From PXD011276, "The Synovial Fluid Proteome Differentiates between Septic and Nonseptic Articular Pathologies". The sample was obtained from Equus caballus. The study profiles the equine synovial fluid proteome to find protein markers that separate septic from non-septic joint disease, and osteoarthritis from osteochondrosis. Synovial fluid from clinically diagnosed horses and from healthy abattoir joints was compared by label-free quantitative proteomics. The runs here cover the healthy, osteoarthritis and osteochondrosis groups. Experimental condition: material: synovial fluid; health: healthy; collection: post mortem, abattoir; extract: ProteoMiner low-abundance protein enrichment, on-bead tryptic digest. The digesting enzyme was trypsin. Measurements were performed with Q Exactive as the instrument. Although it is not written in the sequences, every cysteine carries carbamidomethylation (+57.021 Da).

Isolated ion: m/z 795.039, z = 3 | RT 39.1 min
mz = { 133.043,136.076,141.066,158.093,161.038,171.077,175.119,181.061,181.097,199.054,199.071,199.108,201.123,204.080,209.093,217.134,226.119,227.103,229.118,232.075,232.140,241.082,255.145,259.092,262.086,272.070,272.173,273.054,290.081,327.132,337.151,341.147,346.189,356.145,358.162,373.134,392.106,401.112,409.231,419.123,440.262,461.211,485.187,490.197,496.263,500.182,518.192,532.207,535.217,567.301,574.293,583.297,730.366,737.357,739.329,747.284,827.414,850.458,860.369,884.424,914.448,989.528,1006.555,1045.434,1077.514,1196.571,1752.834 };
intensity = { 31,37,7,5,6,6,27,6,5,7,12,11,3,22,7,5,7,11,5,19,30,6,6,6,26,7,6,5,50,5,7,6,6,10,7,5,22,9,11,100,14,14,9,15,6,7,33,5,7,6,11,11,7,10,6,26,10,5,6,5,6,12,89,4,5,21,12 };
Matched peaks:
  175.119 y1
  272.173 y2
  440.262 y4
  1006.555 y9
  1752.834 y15
  290.081 b2
  419.123 b3
  518.192 b4
  158.093 y1-NH3
  255.145 y2-NH3
  989.528 y9-NH3
  272.070 b2-H2O
  401.112 b3-H2O
  500.182 b4-H2O
  133.043 a1
  262.086 a2
  490.197 a4
  199.108 int(PE-CO)
  201.123 int(EV-CO)
  209.093 int(PE-H2O)
  226.119 int(PQ)
  227.103 int(PE)
  229.118 int(EV)
  241.082 int(EE-H2O)
  259.092 int(EE)
  341.147 int(DPQ)
  356.145 int(PEE)
  358.162 int(EEV)
  485.187 int(PEEE)
  567.301 int(PQNAR)
  747.284 int(PEEEFD)
Sequence: CEEVIPEEEFDPQNARPAPR
Match probability: 90%
Other contenders: nothing close
PTMs: only the fixed ones
Theoretical neutral mass: 2382.0910 Da
Explained intensity: 61%
Protein's organism: Equus caballus
Observed mass: 2382.095 Da
Residues the ladder does not order: C1-E2, P6-D11, P12-R16, P17-A18